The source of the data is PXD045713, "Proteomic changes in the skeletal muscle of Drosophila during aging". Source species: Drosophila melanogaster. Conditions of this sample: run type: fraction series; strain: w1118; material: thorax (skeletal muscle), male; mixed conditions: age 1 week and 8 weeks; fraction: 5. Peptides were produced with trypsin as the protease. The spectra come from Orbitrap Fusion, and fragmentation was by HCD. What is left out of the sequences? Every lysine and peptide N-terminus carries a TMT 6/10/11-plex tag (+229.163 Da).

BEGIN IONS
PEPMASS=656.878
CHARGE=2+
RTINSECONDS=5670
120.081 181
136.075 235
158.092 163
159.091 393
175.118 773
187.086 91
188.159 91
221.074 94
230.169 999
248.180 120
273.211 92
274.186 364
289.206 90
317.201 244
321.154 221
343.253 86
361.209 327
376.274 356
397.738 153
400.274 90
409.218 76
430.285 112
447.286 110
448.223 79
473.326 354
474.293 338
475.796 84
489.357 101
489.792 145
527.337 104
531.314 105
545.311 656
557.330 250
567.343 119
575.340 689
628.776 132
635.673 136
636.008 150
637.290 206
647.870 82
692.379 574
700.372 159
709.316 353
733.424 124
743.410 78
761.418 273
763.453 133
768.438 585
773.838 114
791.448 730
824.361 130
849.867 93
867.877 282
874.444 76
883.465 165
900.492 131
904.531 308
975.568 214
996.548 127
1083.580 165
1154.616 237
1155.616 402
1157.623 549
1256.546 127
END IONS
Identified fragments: 175.118 -> y(1), 409.218 -> y(3), 768.438 -> y(6), 883.465 -> y(7), 996.548 -> y(8), 317.201 -> b(1), 430.285 -> b(2), 545.311 -> b(3), 692.379 -> b(4), 791.448 -> b(5), 904.531 -> b(6), 975.568 -> b(7), 158.092 -> y(1)-NH3, 321.154 -> y(2)-NH3, 289.206 -> a(1), 763.453 -> a(5), 647.870 -> precursor-H2O++, 120.081 -> immonium F, 136.075 -> immonium Y, 230.169 -> whole tag
Best match: SIDFVLAYR, probability 99%
Formula: C59[13C]4H98N13[15N]O16
Share of listed intensity explained: 44%
Cleavages seen: 8 of 8
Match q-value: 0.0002
Order taken from the database: none